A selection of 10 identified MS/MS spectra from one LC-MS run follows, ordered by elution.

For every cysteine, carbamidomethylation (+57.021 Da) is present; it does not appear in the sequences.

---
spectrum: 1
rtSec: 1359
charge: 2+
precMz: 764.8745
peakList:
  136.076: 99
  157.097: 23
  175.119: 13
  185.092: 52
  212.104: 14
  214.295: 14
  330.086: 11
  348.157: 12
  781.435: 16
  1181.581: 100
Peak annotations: Y immonium = 136.076, a2 = 157.097, y1 = 175.119, b2 = 185.092, b3 = 348.157, y7 = 781.435, y11 = 1181.581
Top hit: SPYPSSEGIHAVER
Match probability: 0.90
Other contenders: none

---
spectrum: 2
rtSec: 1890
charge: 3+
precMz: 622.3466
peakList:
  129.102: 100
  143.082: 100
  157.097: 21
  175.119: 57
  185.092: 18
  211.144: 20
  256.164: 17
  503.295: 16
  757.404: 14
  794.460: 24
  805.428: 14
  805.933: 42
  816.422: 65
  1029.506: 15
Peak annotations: b2 = 143.082, internal-PS-CO = 157.097, y1 = 175.119, internal-PS = 185.092, internal-LP = 211.144, b3 = 256.164, y4 = 503.295, y7 = 816.422
Top hit: AALPSLKRPDSPESLQR
Match probability: 0.90
Other contenders: none

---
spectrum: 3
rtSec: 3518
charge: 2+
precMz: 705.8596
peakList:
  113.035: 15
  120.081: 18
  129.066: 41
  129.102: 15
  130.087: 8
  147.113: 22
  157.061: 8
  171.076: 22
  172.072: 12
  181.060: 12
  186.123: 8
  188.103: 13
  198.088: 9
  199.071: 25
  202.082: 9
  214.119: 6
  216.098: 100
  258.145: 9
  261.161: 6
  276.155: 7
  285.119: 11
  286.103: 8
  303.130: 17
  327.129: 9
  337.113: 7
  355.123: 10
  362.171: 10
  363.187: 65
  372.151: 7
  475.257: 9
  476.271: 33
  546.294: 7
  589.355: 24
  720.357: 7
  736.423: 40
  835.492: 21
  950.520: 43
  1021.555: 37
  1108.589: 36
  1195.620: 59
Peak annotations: F immonium = 120.081, y1-H2O = 129.102, y1-NH3 = 130.087, y1 = 147.113, a2 = 188.103, b2-H2O = 198.088, b2-NH3 = 199.071, internal-NS = 202.082, b2 = 216.098, y2-H2O = 258.145, internal-FL = 261.161, y2 = 276.155, b3-H2O = 285.119, b3-NH3 = 286.103, b3 = 303.130, internal-DVF = 362.171, y3 = 363.187, b4-H2O = 372.151, internal-DVFL = 475.257, y4 = 476.271, y5 = 589.355, y6 = 736.423, y7 = 835.492, y8 = 950.520, y9 = 1021.555, y10 = 1108.589, y11 = 1195.620
Top hit: TNSSADVFLISEK
Match probability: 0.99
Other contenders: none

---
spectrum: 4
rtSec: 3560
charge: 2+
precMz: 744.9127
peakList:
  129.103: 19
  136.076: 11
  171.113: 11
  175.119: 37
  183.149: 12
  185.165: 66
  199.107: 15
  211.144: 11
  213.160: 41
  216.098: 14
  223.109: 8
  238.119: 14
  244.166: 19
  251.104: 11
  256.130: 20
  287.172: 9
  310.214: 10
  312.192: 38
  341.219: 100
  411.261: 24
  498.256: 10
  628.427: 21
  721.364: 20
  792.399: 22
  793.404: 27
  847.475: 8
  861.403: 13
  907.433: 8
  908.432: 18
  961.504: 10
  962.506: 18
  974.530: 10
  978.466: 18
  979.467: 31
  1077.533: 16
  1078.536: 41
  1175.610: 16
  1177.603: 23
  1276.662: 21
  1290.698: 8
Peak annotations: y1 = 175.119, b3-H2O = 238.119, b3 = 256.130, b5 = 498.256, y5 = 628.427, b8 = 861.403
Top hit: PSALEFTDVVVRR
Match probability: 0.90
Other contenders: none
Further peaks fit a co-eluting peptide: TPIVVADAPGFASSR [z=2] - b2 = 199.107, b3 = 312.192, b4 = 411.261, y7 = 721.364, y8 = 792.399, y9 = 907.433, y10 = 978.466, y11 = 1077.533

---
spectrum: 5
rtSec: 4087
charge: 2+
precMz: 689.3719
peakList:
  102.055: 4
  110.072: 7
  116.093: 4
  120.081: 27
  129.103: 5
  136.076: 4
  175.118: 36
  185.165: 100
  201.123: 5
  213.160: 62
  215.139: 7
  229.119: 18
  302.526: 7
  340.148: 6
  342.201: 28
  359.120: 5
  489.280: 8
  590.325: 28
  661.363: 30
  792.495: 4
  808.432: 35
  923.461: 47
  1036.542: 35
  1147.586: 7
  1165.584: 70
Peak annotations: E immonium = 102.055, F immonium = 120.081, y1 = 175.118, a2 = 185.165, internal-VE-CO = 201.123, b2 = 213.160, internal-VE = 229.119, b3 = 342.201, y4 = 489.280, y5 = 590.325, y6 = 661.363, y7 = 808.432, y8 = 923.461, y9 = 1036.542, y10 = 1165.584
Top hit: IVELDFATSVQR
Match probability: 0.99
Other contenders: none

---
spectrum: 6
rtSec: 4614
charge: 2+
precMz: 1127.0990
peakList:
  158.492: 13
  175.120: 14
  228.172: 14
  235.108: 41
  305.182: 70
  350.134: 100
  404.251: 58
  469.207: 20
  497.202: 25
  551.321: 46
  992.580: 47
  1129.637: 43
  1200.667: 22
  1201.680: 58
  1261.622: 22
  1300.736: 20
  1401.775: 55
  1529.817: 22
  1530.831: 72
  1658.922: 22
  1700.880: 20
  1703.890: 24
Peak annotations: internal-VK = 228.172, b2 = 235.108, y3 = 305.182, b3 = 350.134, y4 = 404.251, a4 = 469.207, b4 = 497.202, y5 = 551.321, y10 = 992.580, y11 = 1129.637, y12 = 1200.667, b11 = 1261.622, y15 = 1529.817
Top hit: AYDFVKETVAHGGTILFVGTK
Match probability: 0.99
Other contenders: none

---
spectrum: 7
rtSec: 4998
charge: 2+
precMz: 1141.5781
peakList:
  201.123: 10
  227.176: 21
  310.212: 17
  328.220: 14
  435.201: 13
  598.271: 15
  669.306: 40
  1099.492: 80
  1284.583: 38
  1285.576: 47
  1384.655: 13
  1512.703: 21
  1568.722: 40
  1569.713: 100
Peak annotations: y2-NH3 = 201.123, b2 = 227.176, b3-H2O = 310.212, b3 = 328.220, y4 = 435.201, y5 = 598.271, y6 = 669.306, y10 = 1099.492, y12 = 1284.583, y12 isotope = 1285.576, y16 = 1568.722
Top hit: ILTVTSVGGAVGQPFADAYCGAK
Match probability: 0.90
Other contenders: none

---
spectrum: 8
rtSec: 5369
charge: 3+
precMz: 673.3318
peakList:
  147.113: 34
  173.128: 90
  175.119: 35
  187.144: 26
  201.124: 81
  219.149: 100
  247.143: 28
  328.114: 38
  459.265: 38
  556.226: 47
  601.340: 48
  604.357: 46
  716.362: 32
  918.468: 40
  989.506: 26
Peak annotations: y1 = 175.119, a2 = 219.149, b2 = 247.143, internal-PDD = 328.114, y5 = 459.265, internal-PDDEV = 556.226, y7 = 601.340, y8 = 716.362, y10 = 918.468, y11 = 989.506
Top hit: VFPDDEVVQATTDAAAAAAR
Match probability: 0.90
Other contenders: none

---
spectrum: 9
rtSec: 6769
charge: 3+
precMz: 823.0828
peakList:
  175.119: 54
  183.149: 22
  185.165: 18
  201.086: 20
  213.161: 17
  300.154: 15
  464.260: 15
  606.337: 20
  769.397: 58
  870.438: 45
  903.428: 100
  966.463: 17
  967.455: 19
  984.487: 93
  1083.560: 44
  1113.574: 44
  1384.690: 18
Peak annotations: y1 = 175.119, internal-AE = 201.086, b3 = 300.154, y4 = 464.260, y6 = 606.337, y7 = 769.397, y8 = 870.438, b9 = 903.428, y9-H2O = 966.463, y9-NH3 = 967.455, y9 = 984.487, y10 = 1083.560, b11 = 1113.574, b14 = 1384.690
Top hit: DALDRFGGAPIAEAVNTYAAAFAR
Match probability: 0.90
Other contenders: none

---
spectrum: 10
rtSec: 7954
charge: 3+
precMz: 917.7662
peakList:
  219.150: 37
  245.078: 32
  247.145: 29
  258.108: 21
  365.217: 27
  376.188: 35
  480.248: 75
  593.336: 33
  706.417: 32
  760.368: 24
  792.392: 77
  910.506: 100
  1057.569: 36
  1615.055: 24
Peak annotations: a2 = 219.150, internal-DE = 245.078, b2 = 247.145, internal-EQ = 258.108, y3 = 365.217, b3 = 376.188, y4 = 480.248, y5 = 593.336, y6 = 706.417, b7 = 792.392, y8 = 910.506, y9 = 1057.569
Top hit: VFEVM[Oxidation]GISDEQADEQFGFLLDAFK
Match probability: 0.90
Other contenders: none

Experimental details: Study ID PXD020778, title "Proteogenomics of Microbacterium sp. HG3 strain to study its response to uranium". Species sampled: Microbacterium sp. The study examines the proteome of Microbacterium sp. HG3 exposed to 10 µM uranyl nitrate compared with unexposed control cultures. Samples were taken 30 min, 4 h and 24 h after exposure, and spectra were searched against a protein database derived from the strain's complete genome. The sample: strain: HG3. Enzyme used for proteolysis: trypsin. The measurements were made on Q Exactive HF.